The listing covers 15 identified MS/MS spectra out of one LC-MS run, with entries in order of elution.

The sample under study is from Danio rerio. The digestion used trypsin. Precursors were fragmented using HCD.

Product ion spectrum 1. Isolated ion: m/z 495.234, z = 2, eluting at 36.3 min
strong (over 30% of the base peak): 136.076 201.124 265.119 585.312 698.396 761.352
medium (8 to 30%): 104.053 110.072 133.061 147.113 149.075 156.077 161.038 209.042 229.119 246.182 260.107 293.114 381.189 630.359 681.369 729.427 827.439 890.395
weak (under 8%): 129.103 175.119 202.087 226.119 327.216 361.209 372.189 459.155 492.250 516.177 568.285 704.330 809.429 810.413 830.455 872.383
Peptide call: VEGPDMDVK 99%
Assignments:
| m/z | ion |
|---|---|
| 761.352 | y7 |
| 201.124 | a2 |
| 104.053 | immonium M |
| 229.119 | b2 |
| 246.182 | y2 |
| 890.395 | y8 |
| 147.113 | y1 |
| 492.250 | y4 |
| 872.383 | y8-H2O |
| 129.103 | y1-H2O |
| 459.155 | PDMD internal |
| 704.330 | y6 |
| 361.209 | y3 |

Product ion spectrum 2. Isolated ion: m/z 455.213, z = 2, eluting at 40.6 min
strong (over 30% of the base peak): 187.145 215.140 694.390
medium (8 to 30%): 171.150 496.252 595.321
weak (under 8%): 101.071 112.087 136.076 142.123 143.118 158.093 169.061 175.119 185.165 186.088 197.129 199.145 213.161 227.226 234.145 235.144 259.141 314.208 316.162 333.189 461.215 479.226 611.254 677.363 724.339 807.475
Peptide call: GQLC[+45.9877]EVSK 90%
Assignments:
| m/z | ion |
|---|---|
| 101.071 | immonium Q |
| 158.093 | a2 |
| 186.088 | b2 |
| 724.339 | y6 |
| 169.061 | b2-NH3 |
| 234.145 | y2 |
| 611.254 | y5 |

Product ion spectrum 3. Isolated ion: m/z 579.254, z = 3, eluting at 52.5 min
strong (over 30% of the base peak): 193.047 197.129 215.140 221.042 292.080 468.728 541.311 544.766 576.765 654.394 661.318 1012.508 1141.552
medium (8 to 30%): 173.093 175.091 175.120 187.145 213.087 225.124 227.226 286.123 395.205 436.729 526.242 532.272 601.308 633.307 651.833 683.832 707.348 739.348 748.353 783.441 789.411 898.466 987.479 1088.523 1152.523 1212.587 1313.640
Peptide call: C[+45.9877]AAMTAENDEIGSHIK 90%
Assignments:
| m/z | ion |
|---|---|
| 193.047 | a2 |
| 221.042 | b2 |
| 541.311 | y5 |
| 654.394 | y6 |
| 1012.508 | y9 |
| 292.080 | b3 |
| 1141.552 | y10 |
| 395.205 | IGSH internal |
| 898.466 | y8 |
| 1212.587 | y11 |
| 783.441 | y7 |
| 1313.640 | y12 |
Further peaks fit a co-eluting peptide: ELETLTDM[Oxidation]KEELDR, charge 3, m/z 579.95; its peaks: y1 175.120, y4 532.272, y5 661.318, y6 789.411, y9 1152.523

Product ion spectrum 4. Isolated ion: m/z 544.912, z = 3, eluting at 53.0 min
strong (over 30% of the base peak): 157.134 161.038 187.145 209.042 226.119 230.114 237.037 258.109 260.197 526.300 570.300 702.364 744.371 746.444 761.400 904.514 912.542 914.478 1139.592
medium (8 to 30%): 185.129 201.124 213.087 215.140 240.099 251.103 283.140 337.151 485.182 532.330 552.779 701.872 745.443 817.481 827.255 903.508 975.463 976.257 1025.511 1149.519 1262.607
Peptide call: SC[+45.9877]QEPQGISMHELK 90%
Assignments:
| m/z | ion |
|---|---|
| 209.042 | a2 |
| 744.371 | y6 |
| 914.478 | y8 |
| 260.197 | y2 |
| 570.300 | y10++ |
| 1139.592 | y10 |
| 237.037 | b2 |
| 526.300 | y4 |
| 485.182 | SMHE internal |
| 283.140 | PQG internal |
| 1025.511 | y9-NH3 |

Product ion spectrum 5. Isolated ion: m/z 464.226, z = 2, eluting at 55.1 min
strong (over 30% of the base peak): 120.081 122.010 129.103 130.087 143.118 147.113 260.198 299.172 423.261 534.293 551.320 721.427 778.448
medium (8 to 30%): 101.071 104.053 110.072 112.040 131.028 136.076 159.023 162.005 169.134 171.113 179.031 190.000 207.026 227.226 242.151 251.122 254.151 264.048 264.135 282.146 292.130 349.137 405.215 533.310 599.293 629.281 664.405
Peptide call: C[+45.9877]GGIQYLK 90%
Assignments:
| m/z | ion |
|---|---|
| 122.010 | a1 |
| 147.113 | y1 |
| 129.103 | y1-H2O |
| 778.448 | y7 |
| 551.320 | y4 |
| 721.427 | y6 |
| 143.118 | GI-CO internal |
| 130.087 | y1-NH3 |
| 423.261 | y3 |
| 260.198 | y2 |
| 534.293 | y4-NH3 |
| 299.172 | GIQ internal |
| 207.026 | b2 |
| 136.076 | immonium Y |
| 101.071 | immonium Q |
| 264.048 | b3 |
| 179.031 | a2 |
| 533.310 | y4-H2O |
| 292.130 | QY internal |
| 405.215 | IQY internal |
| 664.405 | y5 |
| 171.113 | GI internal |
| 242.151 | IQ internal |
| 264.135 | QY-CO internal |

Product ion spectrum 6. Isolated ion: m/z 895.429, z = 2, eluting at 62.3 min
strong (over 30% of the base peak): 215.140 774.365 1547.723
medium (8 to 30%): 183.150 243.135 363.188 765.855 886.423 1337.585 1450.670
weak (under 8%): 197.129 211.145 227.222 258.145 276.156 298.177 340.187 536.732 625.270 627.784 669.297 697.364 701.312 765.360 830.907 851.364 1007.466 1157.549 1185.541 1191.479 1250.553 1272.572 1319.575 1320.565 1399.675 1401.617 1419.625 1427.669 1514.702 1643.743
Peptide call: ELPISNERPEC[+45.9877]LSEK 90%
Assignments:
| m/z | ion |
|---|---|
| 774.365 | y13++ |
| 215.140 | a2 |
| 1547.723 | y13 |
| 1337.585 | y11 |
| 183.150 | LP-CO internal |
| 886.423 | precursor-H2O++ |
| 363.188 | y3 |
| 243.135 | b2 |
| 1450.670 | y12 |
| 765.855 | y13-NH3++ |
| 765.360 | y13-H2O++ |
| 669.297 | y11++ |
| 258.145 | y2-H2O |
| 830.907 | y14++ |
| 1250.553 | y10 |
| 276.156 | y2 |
| 211.145 | LP internal |
| 1643.743 | b14 |
| 851.364 | y7 |
| 1514.702 | b13 |
| 1007.466 | y8 |
| 340.187 | b3 |
| 1320.565 | y11-NH3 |
| 1399.675 | a12 |
| 625.270 | y5 |
| 1427.669 | b12 |
| 1319.575 | y11-H2O |
| 298.177 | PIS internal |
| 697.364 | PISNER internal |

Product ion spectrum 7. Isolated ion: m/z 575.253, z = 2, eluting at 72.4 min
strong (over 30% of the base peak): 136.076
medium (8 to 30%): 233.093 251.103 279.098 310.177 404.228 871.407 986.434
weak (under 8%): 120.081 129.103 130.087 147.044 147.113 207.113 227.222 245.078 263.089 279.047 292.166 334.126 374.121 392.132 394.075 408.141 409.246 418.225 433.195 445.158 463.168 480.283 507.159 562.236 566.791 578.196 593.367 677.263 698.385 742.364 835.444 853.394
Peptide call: YDEC[+45.9877]LAVYK 90%
Assignments:
| m/z | ion |
|---|---|
| 136.076 | immonium Y |
| 310.177 | y2 |
| 251.103 | a2 |
| 986.434 | y8 |
| 279.098 | b2 |
| 871.407 | y7 |
| 147.113 | y1 |
| 409.246 | y3 |
| 129.103 | y1-H2O |
| 480.283 | y4 |
| 742.364 | y6 |
| 394.075 | DEC[+45.9877] internal |
| 463.168 | EC[+45.9877]LA internal |
| 334.126 | C[+45.9877]LA internal |
| 507.159 | DEC[+45.9877]L internal |
| 130.087 | y1-NH3 |
| 593.367 | y5 |
| 392.132 | EC[+45.9877]L internal |
| 245.078 | DE internal |
| 374.121 | EC[+45.9877]L-H2O internal |
| 263.089 | C[+45.9877]L internal |
| 408.141 | b3 |
| 292.166 | y2-H2O |
| 853.394 | y7-H2O |
| 279.047 | EC[+45.9877] internal |
| 433.195 | C[+45.9877]LAV internal |

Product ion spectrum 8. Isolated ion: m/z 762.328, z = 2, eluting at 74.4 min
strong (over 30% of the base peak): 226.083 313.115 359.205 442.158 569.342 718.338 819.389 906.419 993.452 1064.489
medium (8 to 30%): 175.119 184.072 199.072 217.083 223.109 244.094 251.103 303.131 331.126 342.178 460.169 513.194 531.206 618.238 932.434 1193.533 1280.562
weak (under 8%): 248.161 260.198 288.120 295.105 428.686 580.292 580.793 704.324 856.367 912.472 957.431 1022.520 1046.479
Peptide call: [+42.0106]-SNSEASSTC[+45.9877]PIPSR 90%
Assignments:
| m/z | ion |
|---|---|
| 359.205 | y3 |
| 1064.489 | y10 |
| 993.452 | y9 |
| 313.115 | b3-H2O |
| 442.158 | b4-H2O |
| 569.342 | y5 |
| 906.419 | y8 |
| 718.338 | y6 |
| 226.083 | b2-H2O |
| 819.389 | y7 |
| 460.169 | b4 |
| 331.126 | b3 |
| 531.206 | b5 |
| 1193.533 | y11 |
| 175.119 | y1 |
| 342.178 | y3-NH3 |
| 618.238 | b6 |
| 199.072 | SE-H2O internal |
| 244.094 | b2 |
| 303.131 | a3 |
| 513.194 | b5-H2O |
| 1280.562 | y12 |
| 217.083 | SE internal |
| 1046.479 | y10-H2O |
| 288.120 | SEA internal |

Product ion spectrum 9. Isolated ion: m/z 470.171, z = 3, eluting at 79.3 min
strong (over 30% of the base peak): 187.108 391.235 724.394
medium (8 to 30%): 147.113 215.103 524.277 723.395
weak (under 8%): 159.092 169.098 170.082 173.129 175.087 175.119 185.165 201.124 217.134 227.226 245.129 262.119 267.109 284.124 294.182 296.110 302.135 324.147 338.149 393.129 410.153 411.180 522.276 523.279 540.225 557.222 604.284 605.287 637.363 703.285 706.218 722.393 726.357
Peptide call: SWHEYC[+45.9877]FNC[+45.9877]K 90%
Assignments:
| m/z | ion |
|---|---|
| 147.113 | y1 |
| 296.110 | y2 |
| 557.222 | y4 |
| 410.153 | y3 |
| 411.180 | b3 |
| 540.225 | b4 |
| 706.218 | y5 |
| 159.092 | immonium W |
| 703.285 | b5 |
| 393.129 | y3-NH3 |

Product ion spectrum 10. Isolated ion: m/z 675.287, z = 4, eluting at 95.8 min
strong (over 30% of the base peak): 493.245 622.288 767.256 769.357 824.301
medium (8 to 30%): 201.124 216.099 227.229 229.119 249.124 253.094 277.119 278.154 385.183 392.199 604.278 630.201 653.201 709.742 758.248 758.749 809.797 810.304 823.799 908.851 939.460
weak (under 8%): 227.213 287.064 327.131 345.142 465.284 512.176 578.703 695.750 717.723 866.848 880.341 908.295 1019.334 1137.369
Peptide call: VEC[+45.9877]HDYDNDGSHDLIGIFETNMK 90%
Assignments:
| m/z | ion |
|---|---|
| 767.256 | b13++ |
| 769.357 | y6 |
| 622.288 | y5 |
| 493.245 | y4 |
| 824.301 | b14++ 13C |
| 823.799 | b14++ |
| 908.851 | b16++ |
| 249.124 | FE-CO internal |
| 277.119 | FE internal |
| 216.099 | TN internal |
| 758.749 | b13-NH3++ |
| 939.460 | y8 |
| 201.124 | a2 |
| 385.183 | y6++ |
| 278.154 | y2 |
| 604.278 | y5-H2O |
| 392.199 | y3 |
| 253.094 | HD internal |
| 709.742 | b12++ |
| 229.119 | b2 |
| 630.201 | b5 |
| 758.248 | b13-H2O++ |
| 1137.369 | b9 |
| 908.295 | b7 |
| 880.341 | b15++ |
| 345.142 | ETN internal |
| 327.131 | ETN-H2O internal |
| 287.064 | C[+45.9877]H internal |

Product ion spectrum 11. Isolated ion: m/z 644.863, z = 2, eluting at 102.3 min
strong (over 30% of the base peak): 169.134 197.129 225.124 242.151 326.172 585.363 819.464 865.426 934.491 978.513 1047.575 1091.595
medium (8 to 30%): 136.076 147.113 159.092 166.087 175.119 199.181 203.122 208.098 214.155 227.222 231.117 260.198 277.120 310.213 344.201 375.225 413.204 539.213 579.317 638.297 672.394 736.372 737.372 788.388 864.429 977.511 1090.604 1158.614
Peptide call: LQIDFSPLDLK 99%
Assignments:
| m/z | ion |
|---|---|
| 242.151 | b2 |
| 1047.575 | y9 |
| 585.363 | y5 |
| 934.491 | y8 |
| 326.172 | PLD internal |
| 225.124 | b2-NH3 |
| 819.464 | y7 |
| 672.394 | y6 |
| 260.198 | y2 |
| 214.155 | a2 |
| 375.225 | y3 |
| 147.113 | y1 |
| 413.204 | SPLD internal |
| 1158.614 | y10-NH3 |
| 579.317 | y10-H2O++ |

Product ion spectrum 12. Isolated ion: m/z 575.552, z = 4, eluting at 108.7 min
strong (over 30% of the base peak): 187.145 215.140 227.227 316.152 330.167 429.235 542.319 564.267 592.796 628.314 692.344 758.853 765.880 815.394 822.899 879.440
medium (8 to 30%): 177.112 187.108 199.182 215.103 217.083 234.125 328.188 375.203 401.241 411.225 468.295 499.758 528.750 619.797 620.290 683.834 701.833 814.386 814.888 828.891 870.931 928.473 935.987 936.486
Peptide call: ITDVIINFQAWC[+45.9877]RGYVARK 90%
Assignments:
| m/z | ion |
|---|---|
| 628.314 | y10++ |
| 822.899 | y13++ |
| 692.344 | y11++ |
| 429.235 | b4 |
| 187.145 | a2 |
| 879.440 | y14++ |
| 765.880 | y12++ |
| 330.167 | b3 |
| 215.140 | b2 |
| 316.152 | TDV internal |
| 542.319 | b5 |
| 592.796 | y9++ |
| 815.394 | y13-NH3++ 13C2 |
| 401.241 | a4 |
| 187.108 | DV-CO internal |
| 215.103 | DV internal |
| 619.797 | y10-NH3++ |
| 870.931 | y14-NH3++ |
| 936.486 | y15++ 13C |
| 683.834 | y11-NH3++ |
| 814.888 | y13-NH3++ 13C |
| 217.083 | TD internal |
| 935.987 | y15++ |
| 375.203 | INF internal |
| 499.758 | y8++ |
| 328.188 | DVI internal |
| 814.386 | y13-NH3++ |
| 411.225 | b4-H2O |

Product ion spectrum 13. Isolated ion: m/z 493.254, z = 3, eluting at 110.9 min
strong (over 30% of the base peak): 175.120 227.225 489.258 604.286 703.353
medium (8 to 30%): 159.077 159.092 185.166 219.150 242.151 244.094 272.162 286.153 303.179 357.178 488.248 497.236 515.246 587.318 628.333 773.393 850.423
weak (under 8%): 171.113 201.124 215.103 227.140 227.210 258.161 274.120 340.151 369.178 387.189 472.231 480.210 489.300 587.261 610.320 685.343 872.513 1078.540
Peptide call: SAIQDLFVDWQR 99%
Assignments:
| m/z | ion |
|---|---|
| 604.286 | y4 |
| 489.258 | y3 |
| 703.353 | y5 |
| 175.120 | y1 |
| 850.423 | y6 |
| 357.178 | IQD internal |
| 515.246 | b5 |
| 244.094 | QD internal |
| 159.092 | immonium W |
| 286.153 | y2-NH3 |
| 272.162 | b3 |
| 497.236 | b5-H2O |
| 303.179 | y2 |
| 242.151 | IQ internal |
| 159.077 | b2 |
| 628.333 | b6 |
| 215.103 | VD internal |
| 610.320 | b6-H2O |
| 472.231 | y3-NH3 |
| 1078.540 | y8 |
| 587.261 | y4-NH3 |
| 685.343 | y5-H2O |

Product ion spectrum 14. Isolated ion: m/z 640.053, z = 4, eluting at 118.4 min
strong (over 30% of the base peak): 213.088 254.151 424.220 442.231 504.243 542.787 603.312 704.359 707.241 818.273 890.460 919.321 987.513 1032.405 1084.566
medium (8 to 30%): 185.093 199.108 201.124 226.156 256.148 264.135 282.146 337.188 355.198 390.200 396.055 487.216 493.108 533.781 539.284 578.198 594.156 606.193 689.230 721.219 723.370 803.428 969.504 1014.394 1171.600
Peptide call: TPPC[+45.9877]C[+45.9877]LPDIPGVTSPPSVTVNNEK 90%
Assignments:
| m/z | ion |
|---|---|
| 704.359 | y6 |
| 919.321 | b8 |
| 1084.566 | y10 |
| 707.241 | b6 |
| 542.787 | y10++ |
| 987.513 | y9 |
| 504.243 | y4 |
| 603.312 | y5 |
| 442.231 | PGVTS internal |
| 1032.405 | b9 |
| 254.151 | PGV internal |
| 890.460 | y8 |
| 213.088 | PD internal |
| 606.193 | PPC[+45.9877]C[+45.9877]L internal |
| 689.230 | b6-H2O |
| 803.428 | y7 |
| 533.781 | y10-H2O++ |
| 199.108 | b2 |
| 1014.394 | b9-H2O |
| 264.135 | SPP-H2O internal |
| 1171.600 | y11 |
| 594.156 | b5 |
| 539.284 | PGVTSP internal |
| 282.146 | SPP internal |
| 201.124 | VT internal |
| 390.200 | y3 |
| 487.216 | y4-NH3 |
| 969.504 | y9-H2O |
| 185.093 | SP internal |
| 396.055 | PC[+45.9877]C[+45.9877] internal |
| 493.108 | PPC[+45.9877]C[+45.9877] internal |
| 355.198 | PGVT internal |
| 721.219 | PC[+45.9877]C[+45.9877]LPD internal |

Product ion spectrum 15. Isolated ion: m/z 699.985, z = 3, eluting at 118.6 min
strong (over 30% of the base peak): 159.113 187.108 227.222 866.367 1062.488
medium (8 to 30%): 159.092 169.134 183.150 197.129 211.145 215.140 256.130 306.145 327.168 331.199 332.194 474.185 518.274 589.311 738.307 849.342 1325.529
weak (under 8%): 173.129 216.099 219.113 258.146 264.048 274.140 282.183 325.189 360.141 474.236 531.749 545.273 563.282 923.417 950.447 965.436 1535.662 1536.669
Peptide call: SVSAFAPIC[+45.9877]NPVQC[+45.9877]AWGQK 90%
Assignments:
| m/z | ion |
|---|---|
| 159.113 | a2 |
| 187.108 | b2 |
| 1062.488 | y9 |
| 866.367 | y7 |
| 159.092 | immonium W |
| 183.150 | PI-CO internal |
| 738.307 | y6 |
| 211.145 | PI internal |
| 849.342 | y7-NH3 |
| 306.145 | SAF internal |
| 518.274 | y4 |
| 332.194 | y3 |
| 474.185 | PIC[+45.9877]N internal |
| 169.134 | PV-CO internal |
| 327.168 | b4-H2O |
| 256.130 | b3-H2O |
| 197.129 | PV internal |
| 1325.529 | y11 |
| 589.311 | y5 |
| 531.749 | y9++ |
| 360.141 | PIC[+45.9877] internal |
| 965.436 | y8 |
| 325.189 | PVQ internal |
| 1536.669 | y13 13C |
| 545.273 | b6-H2O |
| 264.048 | C[+45.9877]N internal |
| 474.236 | b5-H2O |
| 274.140 | b3 |
| 219.113 | AF internal |
| 258.146 | y2-NH3 |
| 1535.662 | y13 |
| 563.282 | b6 |
| 282.183 | API internal |